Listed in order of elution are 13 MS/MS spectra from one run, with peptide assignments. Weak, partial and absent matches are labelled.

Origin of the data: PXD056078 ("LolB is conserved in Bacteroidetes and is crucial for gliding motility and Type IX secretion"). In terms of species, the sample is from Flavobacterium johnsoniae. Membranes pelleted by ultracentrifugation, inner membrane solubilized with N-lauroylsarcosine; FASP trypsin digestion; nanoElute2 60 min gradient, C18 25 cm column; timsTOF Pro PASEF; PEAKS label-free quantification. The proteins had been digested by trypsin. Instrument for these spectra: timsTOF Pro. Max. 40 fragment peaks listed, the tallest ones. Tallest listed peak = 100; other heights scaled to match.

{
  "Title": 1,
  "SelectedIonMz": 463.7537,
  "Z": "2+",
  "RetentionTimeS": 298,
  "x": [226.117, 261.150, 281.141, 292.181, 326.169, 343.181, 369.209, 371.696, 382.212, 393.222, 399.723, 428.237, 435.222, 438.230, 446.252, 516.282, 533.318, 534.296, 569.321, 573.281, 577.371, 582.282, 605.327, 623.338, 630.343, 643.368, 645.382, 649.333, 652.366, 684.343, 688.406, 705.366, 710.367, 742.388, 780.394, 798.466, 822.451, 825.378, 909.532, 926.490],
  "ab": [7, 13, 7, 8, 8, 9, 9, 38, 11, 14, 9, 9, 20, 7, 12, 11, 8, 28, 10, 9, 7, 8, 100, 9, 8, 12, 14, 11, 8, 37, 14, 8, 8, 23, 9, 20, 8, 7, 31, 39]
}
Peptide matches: {"ALHAVSSGGK": "confident, 99%"}
Formula: C39H67N13O13
Labelled peaks: y8^2 371.70, b4 393.22, y9^2 428.24, y5 435.22, y6-H2O 516.28, y6 534.30, y7 605.33, b8-H2O 705.37, y8 742.39, b9 780.39

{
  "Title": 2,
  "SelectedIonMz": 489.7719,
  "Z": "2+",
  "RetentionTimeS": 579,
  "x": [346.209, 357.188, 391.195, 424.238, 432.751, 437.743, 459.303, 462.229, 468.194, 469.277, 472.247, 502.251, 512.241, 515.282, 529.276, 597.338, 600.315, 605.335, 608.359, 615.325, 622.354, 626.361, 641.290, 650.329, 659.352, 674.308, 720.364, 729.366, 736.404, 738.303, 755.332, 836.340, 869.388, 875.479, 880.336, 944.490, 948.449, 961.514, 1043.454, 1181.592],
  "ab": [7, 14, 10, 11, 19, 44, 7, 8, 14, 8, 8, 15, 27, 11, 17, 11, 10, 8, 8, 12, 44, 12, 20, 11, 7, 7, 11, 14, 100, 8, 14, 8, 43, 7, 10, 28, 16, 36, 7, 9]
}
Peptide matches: {"NKNYLAQK": "fairly confident, 95%"}
Formula: C43H71N13O13
Labelled peaks: y3 346.21, b3 357.19, internal NYL 391.20, y7-NH3^2 424.24, y7^2 432.75, y5-NH3 605.34, b5-H2O 615.33, y5 622.35, y6 736.40

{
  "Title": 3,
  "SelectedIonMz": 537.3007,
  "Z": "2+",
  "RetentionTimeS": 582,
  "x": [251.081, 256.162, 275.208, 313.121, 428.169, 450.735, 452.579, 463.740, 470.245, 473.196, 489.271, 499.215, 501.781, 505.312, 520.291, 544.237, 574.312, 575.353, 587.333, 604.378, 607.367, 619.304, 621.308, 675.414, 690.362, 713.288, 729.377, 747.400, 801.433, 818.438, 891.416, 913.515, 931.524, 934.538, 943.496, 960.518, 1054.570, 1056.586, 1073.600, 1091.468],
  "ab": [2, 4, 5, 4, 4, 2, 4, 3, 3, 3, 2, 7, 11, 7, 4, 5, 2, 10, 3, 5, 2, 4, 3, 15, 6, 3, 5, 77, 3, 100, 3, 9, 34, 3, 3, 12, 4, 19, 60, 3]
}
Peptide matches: {"AALAGDSNVKK": "confident, 99%"}
Formula: C45H80N14O16
Labelled peaks: b3 256.16, y2 275.21, y10^2 501.78, y5 575.35, y7 747.40, y8 818.44, y9-H2O 913.52, y9 931.52, precursor 1073.60

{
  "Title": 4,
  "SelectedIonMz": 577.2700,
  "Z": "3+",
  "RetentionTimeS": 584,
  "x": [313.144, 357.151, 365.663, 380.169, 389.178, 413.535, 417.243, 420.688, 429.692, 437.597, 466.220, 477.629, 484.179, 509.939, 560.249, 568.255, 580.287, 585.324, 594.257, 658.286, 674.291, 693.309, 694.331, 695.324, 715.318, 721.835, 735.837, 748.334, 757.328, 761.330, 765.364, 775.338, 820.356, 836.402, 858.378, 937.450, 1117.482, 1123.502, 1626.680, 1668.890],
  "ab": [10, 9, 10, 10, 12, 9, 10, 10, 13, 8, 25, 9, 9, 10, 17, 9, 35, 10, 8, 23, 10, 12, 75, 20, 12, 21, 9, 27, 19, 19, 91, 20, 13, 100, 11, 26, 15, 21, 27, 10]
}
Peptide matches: {"YAQTNNTTAANNQYR": "fairly confident, 90%"}
Formula: C71H108N24O27
Labelled peaks: internal NNQ 357.15, b5-H2O 560.25, y10-NH3^2 568.26, y4 580.29, b6-H2O 674.29, y5 694.33, y6 765.36, b7-H2O 775.34, y7 836.40, y8 937.45

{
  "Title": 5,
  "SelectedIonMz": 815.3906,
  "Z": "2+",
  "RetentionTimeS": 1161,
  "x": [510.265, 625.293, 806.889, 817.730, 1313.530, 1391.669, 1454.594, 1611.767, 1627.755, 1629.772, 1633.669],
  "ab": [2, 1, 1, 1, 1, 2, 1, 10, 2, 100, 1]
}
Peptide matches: {"HTSAIDQFQANGANR": "tentative, 60%"}
Labelled peaks: b5 510.27, b6 625.29, precursor-NH3^2 806.89, y13 1391.67, precursor 1629.77

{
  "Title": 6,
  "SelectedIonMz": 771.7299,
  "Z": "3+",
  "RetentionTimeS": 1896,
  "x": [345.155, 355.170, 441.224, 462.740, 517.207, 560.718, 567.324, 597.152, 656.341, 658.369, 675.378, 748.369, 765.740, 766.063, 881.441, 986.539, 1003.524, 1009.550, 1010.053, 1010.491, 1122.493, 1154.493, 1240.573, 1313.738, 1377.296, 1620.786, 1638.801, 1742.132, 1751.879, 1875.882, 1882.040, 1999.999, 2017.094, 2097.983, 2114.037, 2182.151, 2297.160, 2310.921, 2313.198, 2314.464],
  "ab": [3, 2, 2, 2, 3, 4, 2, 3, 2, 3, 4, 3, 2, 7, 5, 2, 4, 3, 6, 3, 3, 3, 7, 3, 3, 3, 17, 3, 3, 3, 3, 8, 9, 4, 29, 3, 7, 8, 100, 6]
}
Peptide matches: {"AKNFTLPTSLTEEGQEEYKK": "fairly confident, 90%"}
Formula: C102H161N25O36
Labelled peaks: y7^2 441.22, y4 567.32, b6-NH3 658.37, b6 675.38, precursor-NH3^3 766.06, y7 881.44, y8 1010.49, y9-NH3 1122.49, y10 1240.57, y14-H2O 1620.79, y14 1638.80, y15 1751.88, b17 1875.88, y17 2000.00, y18 2114.04

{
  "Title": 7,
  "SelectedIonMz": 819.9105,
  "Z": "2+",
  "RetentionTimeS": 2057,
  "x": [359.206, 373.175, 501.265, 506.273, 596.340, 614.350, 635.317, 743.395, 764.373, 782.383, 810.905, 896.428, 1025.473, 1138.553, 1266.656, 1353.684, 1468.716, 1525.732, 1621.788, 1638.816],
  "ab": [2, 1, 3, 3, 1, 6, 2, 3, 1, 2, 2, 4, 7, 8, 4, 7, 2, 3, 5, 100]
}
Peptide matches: {"LGDSKLENFEFSPR": "confident, 99%"}
Formula: C73H111N19O24
Labelled peaks: y3 359.21, b4 373.18, b5 501.27, y4 506.27, b6-H2O 596.34, b6 614.35, y5 635.32, b7 743.40, y6-H2O 764.37, y6 782.38, precursor-H2O^2 810.91, y7 896.43, y8 1025.47, y9 1138.55, y10 1266.66, y11 1353.68, y12 1468.72, y13 1525.73, precursor 1638.82

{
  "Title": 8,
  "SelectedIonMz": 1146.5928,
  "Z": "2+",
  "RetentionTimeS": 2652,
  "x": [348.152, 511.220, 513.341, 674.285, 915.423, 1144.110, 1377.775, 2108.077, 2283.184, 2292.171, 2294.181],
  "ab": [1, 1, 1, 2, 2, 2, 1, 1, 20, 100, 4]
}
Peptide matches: {"SPYYYLQPNDYIYVKPLR": "fairly confident, 90%"}
Formula: C111H158N24O29
Labelled peaks: b3 348.15, b4 511.22, y4 513.34, b5 674.29, b7 915.42, y11 1377.78, y16 2108.08, precursor 2292.17

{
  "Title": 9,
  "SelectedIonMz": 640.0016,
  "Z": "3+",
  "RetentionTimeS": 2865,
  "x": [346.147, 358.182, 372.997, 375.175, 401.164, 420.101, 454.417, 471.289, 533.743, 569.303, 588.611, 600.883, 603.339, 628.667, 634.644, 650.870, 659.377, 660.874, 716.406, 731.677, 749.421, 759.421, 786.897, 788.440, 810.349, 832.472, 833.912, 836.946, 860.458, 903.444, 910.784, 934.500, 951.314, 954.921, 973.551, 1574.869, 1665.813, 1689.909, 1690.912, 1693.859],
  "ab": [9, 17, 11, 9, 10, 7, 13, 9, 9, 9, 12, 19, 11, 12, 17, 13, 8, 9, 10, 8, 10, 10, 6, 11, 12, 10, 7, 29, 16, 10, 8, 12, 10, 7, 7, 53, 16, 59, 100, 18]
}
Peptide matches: {"DLDGSILTFKDIELNPK": "leaning, 80%"}
Labelled peaks: b4 401.16, y4 471.29, y11-NH3^2 650.87, y11^2 659.38, y13^2 759.42, y15-NH3^2 836.95, y14 1574.87, y15 1689.91, y15 M+1 1690.91

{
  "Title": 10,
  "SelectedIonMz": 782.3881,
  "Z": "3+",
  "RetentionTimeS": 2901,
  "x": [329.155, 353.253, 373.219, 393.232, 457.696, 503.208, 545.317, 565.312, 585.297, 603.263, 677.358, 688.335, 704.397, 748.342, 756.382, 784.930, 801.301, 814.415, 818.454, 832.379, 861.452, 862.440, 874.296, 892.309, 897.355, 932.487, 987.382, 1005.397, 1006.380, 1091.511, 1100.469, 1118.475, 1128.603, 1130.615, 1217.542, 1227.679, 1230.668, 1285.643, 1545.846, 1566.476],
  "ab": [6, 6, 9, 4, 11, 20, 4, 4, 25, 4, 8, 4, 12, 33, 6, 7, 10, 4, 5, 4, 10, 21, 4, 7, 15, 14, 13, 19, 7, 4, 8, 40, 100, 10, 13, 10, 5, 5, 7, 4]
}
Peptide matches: {"QAEGGSSDC(+57.02)LLVPVAIYPDPTR": "fairly confident, 90%"}
Formula: C101H161N27O35S
Labelled peaks: y3 373.22, y5 585.30, y7 861.45, b9-H2O 874.30, b9 892.31, y8 932.49, b10-H2O 987.38, b10 1005.40, b11-H2O 1100.47, b11 1118.48, y10 1128.60, b12 1217.54, y11 1227.68

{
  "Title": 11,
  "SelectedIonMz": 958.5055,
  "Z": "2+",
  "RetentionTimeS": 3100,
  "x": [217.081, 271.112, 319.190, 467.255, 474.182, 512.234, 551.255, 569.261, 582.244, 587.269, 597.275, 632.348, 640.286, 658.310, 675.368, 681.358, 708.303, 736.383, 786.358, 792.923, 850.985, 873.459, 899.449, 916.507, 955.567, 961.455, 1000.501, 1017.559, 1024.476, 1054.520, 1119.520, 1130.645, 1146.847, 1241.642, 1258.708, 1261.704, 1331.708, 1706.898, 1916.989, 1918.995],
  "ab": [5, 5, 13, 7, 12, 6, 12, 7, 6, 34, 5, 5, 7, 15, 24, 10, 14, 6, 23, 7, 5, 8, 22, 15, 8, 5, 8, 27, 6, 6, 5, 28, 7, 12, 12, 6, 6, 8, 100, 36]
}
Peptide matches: {"TDEQLAQITAAVNELTAK": "fairly confident, 90%"}
Formula: C81H138N22O31
Labelled peaks: b2 217.08, b4 474.18, b5-H2O 569.26, b5 587.27, b6-H2O 640.29, b6 658.31, y6 675.37, b7 786.36, b8 899.45, y9 916.51, b9 1000.50, y10 1017.56, b10-NH3 1054.52, y11 1130.65, b12 1241.64, y12 1258.71

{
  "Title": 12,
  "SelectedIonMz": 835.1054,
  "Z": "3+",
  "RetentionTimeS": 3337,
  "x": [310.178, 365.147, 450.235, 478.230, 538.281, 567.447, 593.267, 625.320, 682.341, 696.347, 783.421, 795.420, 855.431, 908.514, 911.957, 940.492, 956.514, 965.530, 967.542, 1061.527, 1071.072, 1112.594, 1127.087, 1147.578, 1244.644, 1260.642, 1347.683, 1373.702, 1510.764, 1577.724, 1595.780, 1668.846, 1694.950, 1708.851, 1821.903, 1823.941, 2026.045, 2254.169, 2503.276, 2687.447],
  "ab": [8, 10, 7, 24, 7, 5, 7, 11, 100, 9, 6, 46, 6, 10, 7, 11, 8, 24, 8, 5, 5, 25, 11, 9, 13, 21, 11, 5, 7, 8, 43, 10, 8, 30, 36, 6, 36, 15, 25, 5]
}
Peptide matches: {"SYNIDSEKPLIMFGILGSEVYK": "confident, 99%"}
Formula: C115H179N25O35S
Labelled peaks: y2 310.18, b3 365.15, a4 450.24, b4 478.23, y4 538.28, b5 593.27, y5 625.32, y6 682.34, b12^2 696.35, y7 795.42, y8 908.51, y9 965.53, y10 1112.59, y20^2 1127.09, b10 1147.58, b11 1260.64, b12-H2O 1373.70, b14 1595.78, y15 1694.95, b15 1708.85, y18 2026.05, precursor 2503.28

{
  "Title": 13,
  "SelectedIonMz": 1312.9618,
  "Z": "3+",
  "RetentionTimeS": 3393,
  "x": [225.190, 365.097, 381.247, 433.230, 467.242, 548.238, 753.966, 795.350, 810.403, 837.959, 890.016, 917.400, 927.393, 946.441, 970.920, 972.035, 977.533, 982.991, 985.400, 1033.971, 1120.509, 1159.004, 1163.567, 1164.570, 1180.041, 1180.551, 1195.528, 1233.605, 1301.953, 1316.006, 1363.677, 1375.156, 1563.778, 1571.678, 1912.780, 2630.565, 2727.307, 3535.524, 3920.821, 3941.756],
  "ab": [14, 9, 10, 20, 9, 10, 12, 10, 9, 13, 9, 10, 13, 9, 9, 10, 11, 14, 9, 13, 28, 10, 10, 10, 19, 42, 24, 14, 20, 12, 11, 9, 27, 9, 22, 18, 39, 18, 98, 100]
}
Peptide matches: {"FLAWDSWSAM(+15.99)PYDATTIQTATPATLEAGNDYVAQSK": "tentative, 60%"}
Labelled peaks: y7 810.40, y19^2 982.99, y24^2 1233.61, y26^2 1363.68, y15 1563.78